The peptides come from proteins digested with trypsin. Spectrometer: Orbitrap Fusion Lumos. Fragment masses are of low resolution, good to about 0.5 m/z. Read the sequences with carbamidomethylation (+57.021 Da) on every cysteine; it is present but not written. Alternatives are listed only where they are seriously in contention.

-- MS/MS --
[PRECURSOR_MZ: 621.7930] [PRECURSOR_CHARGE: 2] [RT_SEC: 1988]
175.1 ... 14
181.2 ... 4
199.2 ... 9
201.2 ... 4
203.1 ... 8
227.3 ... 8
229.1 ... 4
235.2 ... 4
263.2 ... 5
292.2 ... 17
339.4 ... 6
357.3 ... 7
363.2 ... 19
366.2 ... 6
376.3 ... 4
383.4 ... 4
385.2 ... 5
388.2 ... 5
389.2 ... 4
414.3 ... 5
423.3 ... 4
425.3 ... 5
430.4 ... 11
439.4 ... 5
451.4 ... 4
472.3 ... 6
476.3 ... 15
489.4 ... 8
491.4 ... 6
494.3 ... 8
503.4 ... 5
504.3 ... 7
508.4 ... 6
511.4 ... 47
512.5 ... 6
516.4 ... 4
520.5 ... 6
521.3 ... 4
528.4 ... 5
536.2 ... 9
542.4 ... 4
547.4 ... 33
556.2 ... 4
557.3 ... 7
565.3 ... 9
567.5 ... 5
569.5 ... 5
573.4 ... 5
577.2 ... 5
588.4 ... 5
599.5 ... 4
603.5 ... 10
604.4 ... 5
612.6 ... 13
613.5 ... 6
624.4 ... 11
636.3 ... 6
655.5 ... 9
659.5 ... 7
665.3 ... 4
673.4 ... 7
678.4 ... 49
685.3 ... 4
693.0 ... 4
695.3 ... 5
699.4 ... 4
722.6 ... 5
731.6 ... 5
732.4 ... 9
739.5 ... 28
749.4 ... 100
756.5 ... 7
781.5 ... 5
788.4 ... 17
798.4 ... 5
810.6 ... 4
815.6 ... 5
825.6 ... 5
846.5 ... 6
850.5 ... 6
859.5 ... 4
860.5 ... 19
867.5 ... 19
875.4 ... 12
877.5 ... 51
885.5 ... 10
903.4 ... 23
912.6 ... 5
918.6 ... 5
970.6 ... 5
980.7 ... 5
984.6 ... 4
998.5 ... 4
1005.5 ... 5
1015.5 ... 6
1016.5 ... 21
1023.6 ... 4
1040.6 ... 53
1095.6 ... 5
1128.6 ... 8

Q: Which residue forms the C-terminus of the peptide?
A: Arginine, i.e. R.

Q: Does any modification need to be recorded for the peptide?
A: The answer is no.

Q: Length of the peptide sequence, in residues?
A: Residues: 11.

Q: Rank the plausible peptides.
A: AMYQAMAIMGR [high, 99%]

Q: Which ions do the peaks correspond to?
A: y3 = 363.2; y4 = 476.3; y5 = 547.4; y6 = 678.4; y7 = 749.4; y8 = 877.5; y9 = 1040.6; b2 = 203.1; b3 = 366.2; b4 = 494.3; b5 = 565.3; y7-NH3 = 732.4; y8-NH3 = 860.5; y1 or a2 = 175.1

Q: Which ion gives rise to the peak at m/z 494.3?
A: You are looking at b4 at m/z 494.3, which corresponds to the first 4 residues (AMYQ), charge 1+.

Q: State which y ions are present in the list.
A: y3, y4, y5, y6, y7, y8 and y9.

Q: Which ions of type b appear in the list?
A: b2, b3, b4 and b5.

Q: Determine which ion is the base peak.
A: Identity of m/z 749.4: y7 - the last 7 residues (AMAIMGR), charge 1+.